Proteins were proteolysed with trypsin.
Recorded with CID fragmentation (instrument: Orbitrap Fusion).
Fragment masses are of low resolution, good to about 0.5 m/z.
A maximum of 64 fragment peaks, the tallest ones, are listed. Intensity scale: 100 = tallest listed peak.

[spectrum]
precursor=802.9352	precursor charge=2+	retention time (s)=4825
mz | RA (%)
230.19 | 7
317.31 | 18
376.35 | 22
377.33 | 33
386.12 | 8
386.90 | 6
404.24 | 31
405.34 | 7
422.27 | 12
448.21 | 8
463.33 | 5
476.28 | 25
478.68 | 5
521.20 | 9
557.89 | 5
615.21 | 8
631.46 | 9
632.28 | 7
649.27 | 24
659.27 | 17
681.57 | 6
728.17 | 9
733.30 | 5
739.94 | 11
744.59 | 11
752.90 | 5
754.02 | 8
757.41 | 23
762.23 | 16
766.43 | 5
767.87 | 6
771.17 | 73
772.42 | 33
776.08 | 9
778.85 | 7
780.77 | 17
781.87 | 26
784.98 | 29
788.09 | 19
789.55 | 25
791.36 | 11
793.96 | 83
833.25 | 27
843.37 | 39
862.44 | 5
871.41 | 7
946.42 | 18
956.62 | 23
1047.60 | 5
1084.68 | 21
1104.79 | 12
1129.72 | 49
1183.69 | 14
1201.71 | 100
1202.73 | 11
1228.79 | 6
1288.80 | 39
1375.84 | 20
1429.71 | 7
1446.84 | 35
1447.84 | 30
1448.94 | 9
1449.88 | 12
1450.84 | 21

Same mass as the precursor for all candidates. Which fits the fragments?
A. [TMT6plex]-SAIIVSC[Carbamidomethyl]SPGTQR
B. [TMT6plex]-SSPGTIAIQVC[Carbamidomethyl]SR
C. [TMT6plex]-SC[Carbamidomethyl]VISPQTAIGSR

[TMT6plex]-SSPGTIAIQVC[Carbamidomethyl]SR, option B. Matched b and y fragment ions: 7 for A, 19 for B and 3 for C.

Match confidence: very strong, 99%
Fragment assignments: 317.31 b1, 376.35 a2, 386.12 b2-H2O, 404.24 b2, 405.34 b2 13C, 422.27 y3, 521.20 y4, 631.46 a5 or y5-H2O, 649.27 y5, 659.27 b5, 762.23 y6, 772.42 b6, 793.96 precursor-H2O++, 833.25 y7, 843.37 b7, 946.42 y8, 956.62 b8, 1047.60 y9, 1084.68 b9, 1104.79 y10, 1183.69 b10, 1201.71 y11, 1202.73 y11 13C, 1288.80 y12